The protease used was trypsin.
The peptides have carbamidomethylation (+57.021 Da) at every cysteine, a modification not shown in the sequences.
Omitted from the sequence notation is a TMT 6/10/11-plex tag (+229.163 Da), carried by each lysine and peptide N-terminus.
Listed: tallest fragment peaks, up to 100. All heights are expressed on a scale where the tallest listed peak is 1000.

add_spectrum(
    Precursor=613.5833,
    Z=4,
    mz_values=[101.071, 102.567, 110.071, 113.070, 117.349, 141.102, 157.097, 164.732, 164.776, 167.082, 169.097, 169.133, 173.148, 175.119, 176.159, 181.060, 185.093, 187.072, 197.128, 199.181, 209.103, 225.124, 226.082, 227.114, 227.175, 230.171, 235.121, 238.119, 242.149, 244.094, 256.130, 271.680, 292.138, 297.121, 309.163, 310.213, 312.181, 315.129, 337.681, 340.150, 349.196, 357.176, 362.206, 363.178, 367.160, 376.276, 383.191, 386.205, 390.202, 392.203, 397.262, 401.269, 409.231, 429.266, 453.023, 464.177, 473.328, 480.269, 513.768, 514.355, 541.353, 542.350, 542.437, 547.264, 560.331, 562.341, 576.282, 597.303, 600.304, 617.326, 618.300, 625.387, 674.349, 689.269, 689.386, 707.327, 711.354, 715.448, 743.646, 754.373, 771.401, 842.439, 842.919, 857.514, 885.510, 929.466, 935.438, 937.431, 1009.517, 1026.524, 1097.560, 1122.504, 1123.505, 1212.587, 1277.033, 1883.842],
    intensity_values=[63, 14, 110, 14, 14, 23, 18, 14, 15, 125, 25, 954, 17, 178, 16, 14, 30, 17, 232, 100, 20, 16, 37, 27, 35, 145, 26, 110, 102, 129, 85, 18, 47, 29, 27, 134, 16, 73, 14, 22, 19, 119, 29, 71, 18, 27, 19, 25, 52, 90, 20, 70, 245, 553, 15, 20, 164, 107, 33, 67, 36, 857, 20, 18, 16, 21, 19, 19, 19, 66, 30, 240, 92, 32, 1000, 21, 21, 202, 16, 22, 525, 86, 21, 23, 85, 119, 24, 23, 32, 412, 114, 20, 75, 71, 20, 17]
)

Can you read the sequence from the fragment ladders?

The precursor at m/z 613.5833, charge 4+, has a neutral mass of 2450.304 Da.

y ladder from the C-terminus, baseline water + proton = 19.018:
y1 175.119: +156.101 = R
y2 312.181: +137.062 = H
y3 409.231: +97.050 = P
y4 480.269: +71.038 = A
y5 617.326: +137.057 = H
y6 674.349: +57.023 = G
y7 771.401: +97.052 = P
y8 842.439: +71.038 = A
y9 929.466: +87.027 = S
y10 1026.524: +97.058 = P
y11 1097.560: +71.036 = A
y12 1212.587: +115.027 = D
Gap from the last y ion to MH+: 1238.72 = a gap (residues unknown)

Reading from the N-terminal end, the b series starts at a proton (1.007):
b2 429.266: +428.259 = a gap that could be A + Q, after taking off the terminal +229.16
b3 542.350: +113.084 = L/I
b4 689.386: +147.036 = M(+15.99)
b6 885.510: +196.124 = a gap that could be P + V

From b 885.510, y 1212.587 and the neutral mass: 354.22 = a gap (residues unknown)

What the steps support is [gap 428.259]LM(+15.99)[gap 196.124][gap 354.22]DAPSAPGHAPHR; they leave the rest open. Leu and Ile weigh the same, so both are written L.

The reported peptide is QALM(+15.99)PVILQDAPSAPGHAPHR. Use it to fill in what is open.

(+229.16)-QA accounts for the 428.259 gap (calc. 428.259).
PV accounts for the 196.124 gap (calc. 196.121).
ILQ accounts for the 354.22 gap (calc. 354.227).
Its calculated mass is 2450.306 Da, and the precursor gives 2450.304.

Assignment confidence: 0.99
Explained peaks: b4 at 689.386, internal PV-28 at 169.133, b3 at 542.350, b2 at 429.266, y7 at 771.401, y10 at 1026.524, y3 at 409.231, b4-64 at 625.387, internal PV at 197.128, y1 at 175.119, tag ion at 230.171, internal PVI at 310.213, internal QD at 244.094, internal PS-18 at 167.082, internal LQD at 357.176, y9 at 929.466, y11 at 1097.560, H immonium at 110.071, internal APS-18 at 238.119, y4 at 480.269, internal LQ at 242.149, internal IL-28 at 199.181, y6 at 674.349, y3-17 at 392.203, y8 at 842.439, b6 at 885.510, internal APS at 256.130, internal QDA at 315.129, internal APGH at 363.178, y12 at 1212.587, a2 at 401.269, a3 at 514.355, y5 at 617.326, Q immonium at 101.071, internal PGH at 292.138, internal IL at 227.175, y10^2+ at 513.768, internal PS at 185.093, internal PH at 235.121, internal AP at 169.097, y7^2+ at 386.205, a6 at 857.514, internal AP-28 at 141.102, y7-17 at 754.373, internal HA at 209.103, y5-17 at 600.304, internal PS-28 at 157.097, internal PSAPGH at 547.264, internal DA at 187.072, y2 at 312.181, y6^2+ at 337.681